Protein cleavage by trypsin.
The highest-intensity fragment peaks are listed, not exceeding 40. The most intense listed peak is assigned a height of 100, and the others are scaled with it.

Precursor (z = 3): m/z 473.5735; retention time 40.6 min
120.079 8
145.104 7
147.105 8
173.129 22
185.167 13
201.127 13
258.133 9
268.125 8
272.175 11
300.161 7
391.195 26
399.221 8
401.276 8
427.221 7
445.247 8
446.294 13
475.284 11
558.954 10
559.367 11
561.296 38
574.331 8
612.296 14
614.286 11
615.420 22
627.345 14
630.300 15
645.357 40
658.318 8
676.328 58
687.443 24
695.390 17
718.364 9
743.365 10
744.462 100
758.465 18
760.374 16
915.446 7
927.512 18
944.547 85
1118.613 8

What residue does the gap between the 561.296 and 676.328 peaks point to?
Taking the difference yields 115.032, in agreement with aspartate (D), residue mass 115.027.

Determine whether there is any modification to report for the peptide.
None to report.

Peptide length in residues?
The peptide has 13 residues.

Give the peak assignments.
| m/z | ion |
|---|---|
| 391.195 | y3 |
| 561.296 | y5 |
| 676.328 | y6 |
| 645.357 | y12++ |
| 445.247 | b4 |
| 630.300 | b6 |
| 743.365 | b7 |
| 915.446 | b9 |
| 658.318 | y6-H2O |
| 427.221 | b4-H2O |
| 612.296 | b6-H2O |
| 399.221 | internal LDGL |

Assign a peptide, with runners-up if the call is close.
ETTIQGLDGLSER
Estimated confidence: high

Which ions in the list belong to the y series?
y3, y5, y6 and y12.